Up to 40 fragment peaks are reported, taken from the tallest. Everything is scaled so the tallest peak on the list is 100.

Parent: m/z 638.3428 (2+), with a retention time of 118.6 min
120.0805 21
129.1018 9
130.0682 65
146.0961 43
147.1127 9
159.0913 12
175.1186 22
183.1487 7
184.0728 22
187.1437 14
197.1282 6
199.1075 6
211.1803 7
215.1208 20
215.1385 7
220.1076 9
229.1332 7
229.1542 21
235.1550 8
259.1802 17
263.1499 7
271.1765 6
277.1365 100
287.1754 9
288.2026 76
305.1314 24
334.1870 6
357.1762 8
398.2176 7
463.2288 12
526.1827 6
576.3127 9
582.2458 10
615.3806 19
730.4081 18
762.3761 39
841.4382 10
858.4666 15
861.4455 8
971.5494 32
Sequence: [Delta:H(2)C(2)]-FMLQDVLDLR
Confidence: 90%
Runners-up: -
Modifications: an acetaldehyde adduct on the N-terminus
Calculated monoisotopic mass: 1274.6693 Da
Share of listed intensity explained: 52%
Precursor neutral mass: 1274.671 Da
Annotation: y1 (175.1186), y2 (288.2026), y5 (615.3806), y6 (730.4081), y7 (858.4666), y8 (971.5494), b2 (305.1314), y2-NH3 (271.1765), y7-NH3 (841.4382), a1 (146.0961), a2 (277.1365), internal-LQD (357.1762), immonium F (120.0805)

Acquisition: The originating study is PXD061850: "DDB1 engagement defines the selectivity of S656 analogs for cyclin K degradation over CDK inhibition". The origin of the sample is Homo sapiens. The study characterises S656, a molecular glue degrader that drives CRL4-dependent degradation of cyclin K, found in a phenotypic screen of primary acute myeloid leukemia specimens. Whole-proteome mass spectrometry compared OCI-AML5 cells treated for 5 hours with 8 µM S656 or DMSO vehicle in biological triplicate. The protease here was trypsin. These are HCD spectra acquired on Q Exactive HF.